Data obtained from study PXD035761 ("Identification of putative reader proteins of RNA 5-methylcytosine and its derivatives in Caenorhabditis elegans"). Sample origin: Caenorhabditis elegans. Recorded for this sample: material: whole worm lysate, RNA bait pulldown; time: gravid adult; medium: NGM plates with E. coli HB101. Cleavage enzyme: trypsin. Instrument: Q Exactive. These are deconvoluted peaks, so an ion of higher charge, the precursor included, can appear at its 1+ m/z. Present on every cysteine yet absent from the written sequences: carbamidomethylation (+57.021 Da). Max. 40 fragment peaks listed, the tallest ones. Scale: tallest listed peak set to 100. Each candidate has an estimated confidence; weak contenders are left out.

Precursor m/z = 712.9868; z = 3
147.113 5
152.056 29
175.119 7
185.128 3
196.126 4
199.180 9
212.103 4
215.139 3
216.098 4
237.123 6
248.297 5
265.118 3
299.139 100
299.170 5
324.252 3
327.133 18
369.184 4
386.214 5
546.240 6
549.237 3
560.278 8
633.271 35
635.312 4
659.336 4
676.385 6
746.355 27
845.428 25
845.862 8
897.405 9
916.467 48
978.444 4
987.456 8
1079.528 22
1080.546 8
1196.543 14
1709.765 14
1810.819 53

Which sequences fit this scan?
  YYTYDNTHYAVISCPRN - very high, 99%

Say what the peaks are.
299.139 a2 | 1810.819 y15 | 916.467 y8 | 633.271 y5 | 746.355 y6 | 845.428 y7 | 1079.528 y9 | 327.133 b2 | 1709.765 y14 | 897.405 y15-NH3^2 | 987.456 y16^2 | 546.240 y4 | 237.123 internal-YT-CO | 386.214 y3 | 978.444 y16-H2O^2 | 216.098 internal-NT | 369.184 y3-NH3 | 265.118 internal-YT

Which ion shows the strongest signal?
The annotation at m/z 299.139 is a2, which stands for the first 2 residues (YY), charge 1+, minus CO.